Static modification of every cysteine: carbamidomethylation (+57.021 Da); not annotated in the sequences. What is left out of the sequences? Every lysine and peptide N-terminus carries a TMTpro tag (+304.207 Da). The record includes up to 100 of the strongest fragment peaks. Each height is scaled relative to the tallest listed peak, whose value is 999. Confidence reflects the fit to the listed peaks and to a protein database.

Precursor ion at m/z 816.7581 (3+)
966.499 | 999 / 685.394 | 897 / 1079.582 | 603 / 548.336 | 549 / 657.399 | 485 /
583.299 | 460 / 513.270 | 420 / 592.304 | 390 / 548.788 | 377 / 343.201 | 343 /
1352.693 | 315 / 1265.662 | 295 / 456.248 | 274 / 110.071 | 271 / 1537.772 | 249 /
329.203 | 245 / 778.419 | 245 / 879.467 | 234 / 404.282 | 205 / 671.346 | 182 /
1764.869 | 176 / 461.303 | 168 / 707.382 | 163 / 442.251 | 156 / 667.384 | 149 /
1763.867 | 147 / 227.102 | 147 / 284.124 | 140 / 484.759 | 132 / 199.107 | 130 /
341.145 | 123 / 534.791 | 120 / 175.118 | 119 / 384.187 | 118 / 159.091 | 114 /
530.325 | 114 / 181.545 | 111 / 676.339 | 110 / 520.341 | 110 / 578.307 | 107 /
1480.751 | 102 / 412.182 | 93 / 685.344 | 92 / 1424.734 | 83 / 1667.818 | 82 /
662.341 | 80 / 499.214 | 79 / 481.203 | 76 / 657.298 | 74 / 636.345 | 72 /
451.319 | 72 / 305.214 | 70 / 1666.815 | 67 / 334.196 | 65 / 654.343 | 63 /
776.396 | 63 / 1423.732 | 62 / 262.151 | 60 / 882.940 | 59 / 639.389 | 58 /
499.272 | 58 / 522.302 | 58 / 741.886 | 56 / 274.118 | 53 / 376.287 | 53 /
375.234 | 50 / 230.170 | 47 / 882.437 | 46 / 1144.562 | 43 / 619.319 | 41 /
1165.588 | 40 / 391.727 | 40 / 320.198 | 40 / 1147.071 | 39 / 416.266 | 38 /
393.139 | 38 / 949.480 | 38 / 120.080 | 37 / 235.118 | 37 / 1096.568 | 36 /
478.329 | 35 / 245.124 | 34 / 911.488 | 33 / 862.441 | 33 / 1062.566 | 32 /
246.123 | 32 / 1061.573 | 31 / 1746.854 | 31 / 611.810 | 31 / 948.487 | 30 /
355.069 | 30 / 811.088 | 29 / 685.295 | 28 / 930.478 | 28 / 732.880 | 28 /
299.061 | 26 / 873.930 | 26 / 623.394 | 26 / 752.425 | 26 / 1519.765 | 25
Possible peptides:
  VGSHPEGGASWLSTAANFLSR - very strong, 99%
Mods: only the fixed ones
Formula: C102[13C]7H167N29[15N]2O33
Calculated mass: 2447.2518 Da
Precursor mass error: +0.3 ppm
Matched intensity: 85%
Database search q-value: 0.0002
Measured neutral mass: 2447.252 Da
Explained peaks: 175.118 y1 +R | 262.151 y2 +S | 375.234 y3 +L | 522.302 y4 +F | 636.345 y5 +N | 707.382 y6 +A | 778.419 y7 +A | 879.467 y8 +T | 966.499 y9 +S | 1079.582 y10 +L | 1265.662 y11 +W | 1352.693 y12 +S | 1423.732 y13 +A | 1480.751 y14 +G | 1537.772 y15 +G | 1666.815 y16 +E | 1763.867 y17 +P | 882.437 y17++ | 404.282 b1 +V | 461.303 b2 +G | 548.336 b3 +S | 685.394 b4 +H | 343.201 b4++ | 391.727 b5++ +P | 911.488 b6 +E | 456.248 b6++ | 484.759 b7++ +G | 513.270 b8++ +G | 1096.568 b9 +A | 548.788 b9++ | 592.304 b10++ +S | 685.344 b11++ +W | 741.886 b12++ +L | 245.124 y2-NH3 | 619.319 y5-NH3 | 862.441 y8-NH3 | 948.487 y9-H2O | 949.480 y9-NH3 | 1061.573 y10-H2O | 1519.765 y15-H2O | 1746.854 y17-NH3 | 873.930 y17-NH3++ | 530.325 b3-H2O | 667.384 b4-H2O | 334.196 b4-H2O++ | 1165.588 b10-H2O | 583.299 b10-H2O++ | 676.339 b11-H2O++ | 732.880 b12-H2O++ | 776.396 b13-H2O++ | 376.287 a1 | 520.341 a3 | 657.399 a4 | 811.088 precursor-NH3+++ | 199.107 int. PE-CO | 227.102 int. PE | 235.118 int. HP | 246.123 int. SW-CO | 274.118 int. SW | 284.124 int. PEG | 341.145 int. PEGG | 412.182 int. PEGGA | 499.214 int. PEGGAS | 110.071 imm. H | 120.080 imm. F | 159.091 imm. W | 305.214 tag ion | 882.940 y17++ isotope | 1424.734 y13 isotope | 1667.818 y16 isotope | 1764.869 y17 isotope

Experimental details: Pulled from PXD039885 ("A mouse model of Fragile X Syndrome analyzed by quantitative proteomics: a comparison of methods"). The biological material was derived from Mus musculus. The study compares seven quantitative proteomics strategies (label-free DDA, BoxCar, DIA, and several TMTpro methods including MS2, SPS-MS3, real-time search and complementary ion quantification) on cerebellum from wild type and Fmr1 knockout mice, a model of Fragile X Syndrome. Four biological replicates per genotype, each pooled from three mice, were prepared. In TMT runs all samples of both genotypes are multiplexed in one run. Conditions of this sample: material: cerebellum; tmt mix: wild type and Fmr1 knockout. Proteins were cut into peptides with trypsin. The peptide ions were fragmented by HCD; the mass spectrometer was Orbitrap Eclipse.